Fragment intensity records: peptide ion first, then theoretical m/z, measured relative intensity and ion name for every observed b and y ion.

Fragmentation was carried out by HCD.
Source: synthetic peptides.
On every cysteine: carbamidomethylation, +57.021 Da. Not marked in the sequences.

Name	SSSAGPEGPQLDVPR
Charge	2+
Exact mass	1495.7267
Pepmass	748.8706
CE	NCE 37
175.07;132 [b2]
175.12;215 [y1]
262.10;90 [b3]
272.17;877 [y2]
333.14;16 [b4]
371.24;999 [y3]
390.16;34 [b5]
412.73;115 [y7^2+]
441.25;30 [y8^2+]
486.27;312 [y4]
505.77;6 [y9^2+]
554.29;248 [y10^2+]
582.80;70 [y11^2+]
599.35;224 [y5]
616.26;6 [b7]
618.32;2 [y12^2+]
673.28;5 [b8]
705.35;2 [y14^2+]
727.41;75 [y6]
824.46;551 [y7]
881.48;920 [y8]
1010.53;225 [y9]
1107.58;463 [y10]
1164.60;412 [y11]
1235.64;66 [y12]
1322.67;27 [y13]
END

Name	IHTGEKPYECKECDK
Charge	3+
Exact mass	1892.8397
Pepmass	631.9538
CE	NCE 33
147.11;107 [y1]
251.15;999 [b2]
262.14;51 [y2]
352.20;64 [b3]
422.17;137 [y3]
551.21;136 [y4]
614.75;202 [y9^2+]
678.80;132 [y10^2+]
679.31;238 [y5]
771.83;215 [y12^2+]
822.36;852 [y13^2+]
839.34;155 [y6]
890.89;78 [y14^2+]
968.38;143 [y7]
1131.44;98 [y8]
1228.50;548 [y9]
END

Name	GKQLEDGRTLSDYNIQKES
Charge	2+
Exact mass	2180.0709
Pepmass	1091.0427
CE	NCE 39
186.12;587 [b2]
314.18;526 [b3]
363.19;612 [y3]
427.27;196 [b4]
491.25;101 [y4]
549.80;44 [b10^2+]
556.31;83 [b5]
650.83;337 [b12^2+]
671.34;192 [b6]
718.37;129 [y6]
732.36;109 [b13^2+]
789.38;343 [b14^2+]
845.92;81 [b15^2+]
884.46;121 [b8]
974.00;42 [b17^2+]
985.51;57 [b9]
1185.62;84 [b11]
1300.65;999 [b12]
1463.71;102 [b13]
1510.75;112 [y13]
1577.76;412 [b14]
1625.78;42 [y14]
1818.90;62 [b16]
END

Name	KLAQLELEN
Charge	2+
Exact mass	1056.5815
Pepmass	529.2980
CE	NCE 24
133.06;999 [y1]
242.19;48 [b2]
262.10;184 [y2]
313.22;69 [b3]
342.21;40 [b6^2+]
375.19;137 [y3]
398.75;45 [b7^2+]
441.28;84 [b4]
463.27;86 [b8^2+]
504.23;112 [y4]
554.37;218 [b5]
617.31;82 [y5]
683.41;343 [b6]
745.37;39 [y6]
796.49;496 [b7]
816.41;27 [y7]
925.54;979 [b8]
END

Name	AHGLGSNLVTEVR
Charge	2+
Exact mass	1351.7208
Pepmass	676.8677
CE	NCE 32
175.12;91 [y1]
209.10;867 [b2]
266.12;392 [b3]
274.19;206 [y2]
379.21;88 [b4]
403.23;22 [y3]
436.23;39 [b5]
459.26;9 [y8^2+]
504.28;84 [y4]
523.26;14 [b6]
603.35;69 [y5]
637.31;20 [b7]
641.35;381 [y12^2+]
716.43;52 [y6]
750.39;29 [b8]
830.47;63 [y7]
849.46;24 [b9]
917.51;88 [y8]
950.51;7 [b10]
974.53;446 [y9]
1079.55;18 [b11]
1087.61;195 [y10]
1144.63;999 [y11]
END

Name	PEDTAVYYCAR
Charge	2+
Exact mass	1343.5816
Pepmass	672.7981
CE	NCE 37
175.12;287 [y1]
227.10;549 [b2]
246.16;101 [y2]
342.13;845 [b3]
406.19;153 [y3]
443.18;143 [b4]
514.21;154 [b5]
569.25;347 [y4]
613.28;32 [b6]
732.31;999 [y5]
831.38;787 [y6]
902.42;668 [y7]
1003.47;653 [y8]
1118.49;893 [y9]
1247.54;579 [y10]
END

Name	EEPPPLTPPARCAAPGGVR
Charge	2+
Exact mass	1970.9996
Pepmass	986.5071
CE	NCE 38
175.12;157 [y1]
259.09;151 [b2]
274.19;12 [y2]
356.15;18 [b3]
453.20;14 [b4]
485.28;64 [y5]
556.32;15 [y6]
604.82;109 [y12^2+]
627.36;27 [y7]
655.34;42 [y13^2+]
760.41;37 [y15^2+]
764.38;13 [b7]
787.39;43 [y8]
808.94;133 [y16^2+]
857.46;999 [y17^2+]
921.99;60 [y18^2+]
1208.63;54 [y12]
1519.82;28 [y15]
END

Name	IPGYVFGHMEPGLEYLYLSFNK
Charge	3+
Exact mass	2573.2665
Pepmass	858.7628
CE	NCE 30
147.11;151 [y1]
211.14;255 [b2]
261.16;492 [y2]
268.17;264 [b3]
408.22;340 [y3]
431.23;193 [b4]
436.23;264 [b8^2+]
495.26;622 [y4]
566.27;471 [b10^2+]
608.34;566 [y5]
643.31;339 [b12^2+]
722.38;849 [y12^2+]
764.37;266 [b14^2+]
771.40;999 [y6]
845.90;307 [b15^2+]
871.45;185 [b8]
884.49;488 [y7]
1047.55;749 [y8]
1131.53;648 [b10]
1176.59;483 [y9]
1182.57;234 [y20^2+]
1231.10;183 [y21^2+]
1346.70;207 [y11]
1443.75;588 [y12]
END